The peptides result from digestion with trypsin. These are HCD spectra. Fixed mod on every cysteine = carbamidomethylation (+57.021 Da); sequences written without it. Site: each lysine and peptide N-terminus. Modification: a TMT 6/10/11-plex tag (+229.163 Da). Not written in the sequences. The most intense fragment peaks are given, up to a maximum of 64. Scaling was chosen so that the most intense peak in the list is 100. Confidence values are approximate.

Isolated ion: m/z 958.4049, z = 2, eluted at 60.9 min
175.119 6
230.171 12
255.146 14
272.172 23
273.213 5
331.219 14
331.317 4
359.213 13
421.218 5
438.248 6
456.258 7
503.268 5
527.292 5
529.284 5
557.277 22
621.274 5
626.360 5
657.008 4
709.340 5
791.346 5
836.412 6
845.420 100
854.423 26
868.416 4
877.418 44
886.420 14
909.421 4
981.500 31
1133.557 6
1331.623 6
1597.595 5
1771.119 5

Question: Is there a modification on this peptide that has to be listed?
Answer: Yes, it is modified: oxidation on M2, oxidation on M4 and phosphorylation on S5.

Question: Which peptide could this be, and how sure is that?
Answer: EM[Oxidation]DM[Oxidation]S[Phospho]PEEVAPSPR [0.99]

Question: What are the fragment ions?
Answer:
| m/z | ion |
|---|---|
| 175.119 | y1 |
| 230.171 | tag ion |
| 255.146 | y2-NH3 |
| 272.172 | y2 |
| 331.219 | a1 |
| 359.213 | b1 |
| 438.248 | y4-H2O |
| 456.258 | y4 |
| 527.292 | y5 |
| 557.277 | b3-CH4SO |
| 621.274 | b3 |
| 626.360 | y6 |
| 909.421 | prec-H3PO4²⁺ |
| 981.500 | y9 |

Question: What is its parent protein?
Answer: E3 ubiquitin-protein ligase TRIM32 (Trim32, Q8CH72), residues 326 to 339.

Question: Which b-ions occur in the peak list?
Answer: b1 and b3.

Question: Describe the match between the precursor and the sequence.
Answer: The calculated m/z equals 958.4044; accordingly, the error equals +0.5 ppm.